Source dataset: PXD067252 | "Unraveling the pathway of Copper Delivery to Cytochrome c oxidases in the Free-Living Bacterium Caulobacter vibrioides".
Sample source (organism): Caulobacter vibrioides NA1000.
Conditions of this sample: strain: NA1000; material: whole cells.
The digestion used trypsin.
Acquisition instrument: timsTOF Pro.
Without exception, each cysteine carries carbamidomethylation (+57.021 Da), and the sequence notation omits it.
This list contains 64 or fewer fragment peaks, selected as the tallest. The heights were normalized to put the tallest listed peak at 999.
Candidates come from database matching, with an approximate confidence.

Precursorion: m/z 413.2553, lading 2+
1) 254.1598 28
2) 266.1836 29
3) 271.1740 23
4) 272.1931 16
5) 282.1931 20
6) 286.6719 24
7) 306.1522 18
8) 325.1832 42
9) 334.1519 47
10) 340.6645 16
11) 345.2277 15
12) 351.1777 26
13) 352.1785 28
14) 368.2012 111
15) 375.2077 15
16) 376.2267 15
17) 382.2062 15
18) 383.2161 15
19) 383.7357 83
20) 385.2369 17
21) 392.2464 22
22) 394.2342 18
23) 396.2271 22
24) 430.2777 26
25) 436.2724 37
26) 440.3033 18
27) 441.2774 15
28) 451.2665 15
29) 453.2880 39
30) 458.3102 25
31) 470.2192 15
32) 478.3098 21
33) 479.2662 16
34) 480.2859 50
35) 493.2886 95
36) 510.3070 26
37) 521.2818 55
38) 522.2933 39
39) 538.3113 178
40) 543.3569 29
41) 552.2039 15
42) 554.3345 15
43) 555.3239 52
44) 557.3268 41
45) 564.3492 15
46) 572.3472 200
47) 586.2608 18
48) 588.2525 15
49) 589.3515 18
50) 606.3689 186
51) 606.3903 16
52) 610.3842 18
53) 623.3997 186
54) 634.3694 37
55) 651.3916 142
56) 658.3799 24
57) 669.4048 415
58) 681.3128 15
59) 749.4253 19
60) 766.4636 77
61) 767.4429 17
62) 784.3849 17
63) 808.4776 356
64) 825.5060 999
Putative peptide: RPNIGIR
P(correct): 99%
Lower-ranked matches: none
Chemical formula: C35H64N14O9
Calculated mass: 824.4981 Da
Mass error: -2.4 ppm
Explained intensity: 59%
Bond coverage: 6 of 6
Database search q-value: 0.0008
Species: Caulobacter vibrioides
Neutral mass: 824.496 Da
Order taken from the database: none
Fragment ions: y3 at 345.2277, y4 at 458.3102, y5 at 572.3472, y6 at 669.4048, b2 at 254.1598, b3 at 368.2012, b5 at 538.3113, b6 at 651.3916, y2-NH3 at 271.1740, y4-NH3 at 441.2774, y5-NH3 at 555.3239, b3-NH3 at 351.1777, b5-NH3 at 521.2818, b6-NH3 at 634.3694, a6 at 623.3997, precursor at 825.5060, PNIG internal at 382.2062